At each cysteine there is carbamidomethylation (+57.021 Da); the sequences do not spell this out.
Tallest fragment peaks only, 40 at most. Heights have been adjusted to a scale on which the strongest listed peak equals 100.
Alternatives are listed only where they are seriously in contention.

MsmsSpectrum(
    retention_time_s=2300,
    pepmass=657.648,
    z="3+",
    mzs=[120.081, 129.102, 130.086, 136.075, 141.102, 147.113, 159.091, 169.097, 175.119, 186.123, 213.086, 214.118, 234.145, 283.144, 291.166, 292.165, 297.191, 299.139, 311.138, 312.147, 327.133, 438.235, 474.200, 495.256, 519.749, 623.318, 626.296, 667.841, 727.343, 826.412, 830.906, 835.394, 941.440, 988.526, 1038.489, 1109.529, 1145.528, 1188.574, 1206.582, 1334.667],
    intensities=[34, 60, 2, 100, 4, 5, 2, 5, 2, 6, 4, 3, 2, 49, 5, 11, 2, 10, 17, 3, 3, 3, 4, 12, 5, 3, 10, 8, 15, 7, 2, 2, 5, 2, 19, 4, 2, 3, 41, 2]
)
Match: YFYYKPAPDVTMGFGSK (0.99)
Modifications: none
Molecular formula: C95H131N19O25S
Monoisotopic mass: 1969.9284 Da
Explained intensity: 95%
Backbone bonds with an ion: 15 of 16
Matched peaks: 147.113: y1+, 234.145: y2+, 291.166: y3+, 438.235: y4+, 495.256: y5+, 626.296: y6+, 727.343: y7+, 826.412: y8+, 941.440: y9+, 1038.489: y10+, 519.749: y10++, 1109.529: y11+, 1206.582: y12+, 1334.667: y13+, 667.841: y13++, 830.906: y15++, 311.138: b2+, 474.200: b3+, 1145.528: b9+, 129.102: y1-H2O+, 130.086: y1-NH3+, 1188.574: y12-H2O+, 283.144: a2+, 141.102: internal PA-CO, 169.097: internal PA, 213.086: internal PD, 292.165: internal YK, 297.191: internal KPA, 299.139: internal YY-CO, 327.133: internal YY, 120.081: imm. F, 136.075: imm. Y

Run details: Digestion: trypsin. Instrument = Q Exactive HF; fragmentation = HCD.